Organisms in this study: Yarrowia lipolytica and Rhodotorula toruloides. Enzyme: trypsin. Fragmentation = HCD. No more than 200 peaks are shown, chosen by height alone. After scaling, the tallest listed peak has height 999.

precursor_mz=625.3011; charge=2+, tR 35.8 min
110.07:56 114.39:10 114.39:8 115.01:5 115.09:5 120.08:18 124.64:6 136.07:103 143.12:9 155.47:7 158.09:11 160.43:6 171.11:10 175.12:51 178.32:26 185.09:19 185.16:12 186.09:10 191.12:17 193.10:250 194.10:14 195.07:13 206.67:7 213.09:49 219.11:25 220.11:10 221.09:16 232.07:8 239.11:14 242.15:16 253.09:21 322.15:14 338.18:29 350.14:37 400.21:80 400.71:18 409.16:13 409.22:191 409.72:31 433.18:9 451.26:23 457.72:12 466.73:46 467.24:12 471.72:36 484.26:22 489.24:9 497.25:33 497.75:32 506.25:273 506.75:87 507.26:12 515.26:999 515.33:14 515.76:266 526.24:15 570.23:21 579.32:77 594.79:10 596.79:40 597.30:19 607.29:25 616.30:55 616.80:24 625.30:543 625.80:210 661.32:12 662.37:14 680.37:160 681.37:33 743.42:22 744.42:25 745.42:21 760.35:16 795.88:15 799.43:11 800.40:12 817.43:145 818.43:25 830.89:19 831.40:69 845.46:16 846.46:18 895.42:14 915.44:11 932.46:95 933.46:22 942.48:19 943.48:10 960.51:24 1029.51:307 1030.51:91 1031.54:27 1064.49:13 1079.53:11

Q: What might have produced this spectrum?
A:
* GYPDHTQLYR [99%]

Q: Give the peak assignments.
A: immonium H 110.07, immonium Y 136.07, y1-NH3 158.09, y1 175.12, int(PD-CO) 185.09, a2 193.10, a2 iso1 194.10, int(PD) 213.09, b2 221.09, int(HT) 239.11, int(QL) 242.15, int(DH) 253.09, y2 338.18, int(PDH) 350.14, y6-H2O++ 400.21, y6-H2O++ iso1 400.71, y6++ 409.22, y6++ iso1 409.72, y3 451.26, y7-H2O++ 457.72, y7++ 466.73, y7++ iso1 467.24, y8-H2O++ 506.25, y8-H2O++ iso1 506.75, y8-H2O++ iso2 507.26, y8++ 515.26, y8++ iso1 515.76, b5 570.23, y4 579.32, y9++ 596.79, prec-H2O++ 616.30, prec-H2O++ iso1 616.80, prec++ 625.30, prec++ iso1 625.80, y5-H2O 662.37, y5 680.37, y5 iso1 681.37, y6-NH3 800.40, y6 817.43, y6 iso1 818.43, y7 932.46, y7 iso1 933.46, y8 1029.51, y8 iso1 1030.51

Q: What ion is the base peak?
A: It is y8++ at m/z 515.26: the last 8 residues (PDHTQLYR), charge 2+.

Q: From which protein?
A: Uncharacterized protein (AAT19DRAFT_14609, A0A2T0A8M1, Rhodotorula toruloides), residues 108 to 117 (other genes whose proteins hold it: 1).

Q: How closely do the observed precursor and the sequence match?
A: -0.9 ppm, based on a calculated m/z of 625.3016.

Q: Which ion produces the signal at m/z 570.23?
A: m/z 570.23: b5, the first 5 residues (GYPDH), charge 1+.